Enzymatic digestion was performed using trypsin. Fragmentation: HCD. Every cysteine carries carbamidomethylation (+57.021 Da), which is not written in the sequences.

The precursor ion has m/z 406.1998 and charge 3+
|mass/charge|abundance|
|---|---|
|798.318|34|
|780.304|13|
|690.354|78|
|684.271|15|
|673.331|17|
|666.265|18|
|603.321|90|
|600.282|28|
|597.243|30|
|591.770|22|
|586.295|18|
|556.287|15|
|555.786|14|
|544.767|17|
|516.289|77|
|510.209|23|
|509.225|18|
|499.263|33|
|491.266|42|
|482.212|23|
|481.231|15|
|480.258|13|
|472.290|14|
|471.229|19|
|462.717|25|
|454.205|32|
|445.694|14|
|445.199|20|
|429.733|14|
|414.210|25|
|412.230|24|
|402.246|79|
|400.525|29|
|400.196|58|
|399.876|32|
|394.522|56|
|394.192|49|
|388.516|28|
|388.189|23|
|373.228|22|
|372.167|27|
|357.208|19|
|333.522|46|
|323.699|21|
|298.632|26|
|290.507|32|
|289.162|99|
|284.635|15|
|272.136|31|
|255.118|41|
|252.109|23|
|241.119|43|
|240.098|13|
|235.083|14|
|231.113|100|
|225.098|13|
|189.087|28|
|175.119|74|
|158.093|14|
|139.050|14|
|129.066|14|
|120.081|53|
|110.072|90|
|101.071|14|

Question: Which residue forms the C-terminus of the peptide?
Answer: Residue: arginine (R).

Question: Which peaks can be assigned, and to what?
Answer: 101.071: a_1 | 110.072: H immonium | 120.081: F immonium | 158.093: y_1-NH3 | 175.119: y_1 | 225.098: int(HS) | 252.109: int(NH) | 255.118: b_4-H2O²⁺ | 272.136: y_2-NH3 | 289.162: y_2 | 298.632: b_5-H2O²⁺ | 372.167: b_3-H2O | 400.196: prec-H2O³⁺ | 400.525: prec-NH3³⁺ | 402.246: y_3 | 414.210: y_7²⁺ | 462.717: y_8-NH3²⁺ | 471.229: y_8²⁺ | 499.263: y_4-NH3 | 509.225: b_4-H2O | 510.209: b_4-NH3 | 516.289: y_4 | 544.767: y_9²⁺ | 586.295: y_5-NH3 | 597.243: b_5-NH3 | 603.321: y_5 | 673.331: y_6-NH3 | 684.271: b_6-NH3 | 690.354: y_6 | 798.318: b_7-NH3

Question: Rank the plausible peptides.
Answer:
  QFNHSSNLNR | confident

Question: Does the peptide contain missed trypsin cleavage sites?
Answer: None were missed.

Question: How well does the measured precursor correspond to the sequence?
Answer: The computed m/z is 406.1988; the error is therefore +2.5 ppm.

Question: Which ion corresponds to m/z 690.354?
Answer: The annotation at m/z 690.354 is y_6, which stands for the last 6 residues (SSNLNR), charge 1+.

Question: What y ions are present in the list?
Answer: y1, y2, y3, y4, y5, y6, y7, y8 and y9.